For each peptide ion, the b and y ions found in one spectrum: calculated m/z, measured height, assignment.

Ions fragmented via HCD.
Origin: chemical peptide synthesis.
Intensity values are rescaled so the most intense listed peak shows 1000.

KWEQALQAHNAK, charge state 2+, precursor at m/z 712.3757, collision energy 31
mz: 147.11, i: 210, assignment: y1
mz: 218.15, i: 158, assignment: y2
mz: 332.19, i: 526, assignment: y3
mz: 444.22, i: 158, assignment: b3
mz: 469.25, i: 526, assignment: y4
mz: 540.29, i: 526, assignment: y5
mz: 546.78, i: 210, assignment: b9(2+)
mz: 603.80, i: 684, assignment: b10(2+)
mz: 639.32, i: 316, assignment: b11(2+)
mz: 643.32, i: 105, assignment: b5
mz: 648.33, i: 632, assignment: y11(2+)
mz: 668.35, i: 421, assignment: y6
mz: 756.40, i: 210, assignment: b6
mz: 781.43, i: 474, assignment: y7
mz: 852.47, i: 526, assignment: y8
mz: 955.50, i: 210, assignment: b8
mz: 980.53, i: 474, assignment: y9
mz: 1092.56, i: 316, assignment: b9
mz: 1109.57, i: 1000, assignment: y10
mz: 1277.64, i: 105, assignment: b11
mz: 1295.65, i: 526, assignment: y11

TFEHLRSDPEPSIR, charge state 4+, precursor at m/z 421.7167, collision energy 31
mz: 175.12, i: 120, assignment: y1
mz: 236.65, i: 330, assignment: y4(2+)
mz: 249.12, i: 110, assignment: b2
mz: 288.20, i: 80, assignment: y2
mz: 329.49, i: 280, assignment: b8(3+)
mz: 375.24, i: 300, assignment: y3
mz: 472.29, i: 1000, assignment: y4
mz: 493.74, i: 830, assignment: b8(2+)
mz: 515.22, i: 30, assignment: b4
mz: 542.26, i: 230, assignment: b9(2+)
mz: 606.79, i: 60, assignment: b10(2+)
mz: 628.31, i: 20, assignment: b5
mz: 784.41, i: 20, assignment: b6
mz: 986.47, i: 130, assignment: b8

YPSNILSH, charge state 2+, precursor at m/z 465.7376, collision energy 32
mz: 156.08, i: 1000, assignment: y1
mz: 243.11, i: 270, assignment: y2
mz: 261.12, i: 60, assignment: b2
mz: 356.19, i: 120, assignment: y3
mz: 384.21, i: 340, assignment: y7(2+)
mz: 462.20, i: 20, assignment: b4
mz: 469.28, i: 50, assignment: y4
mz: 583.32, i: 130, assignment: y5
mz: 670.35, i: 270, assignment: y6
mz: 767.40, i: 110, assignment: y7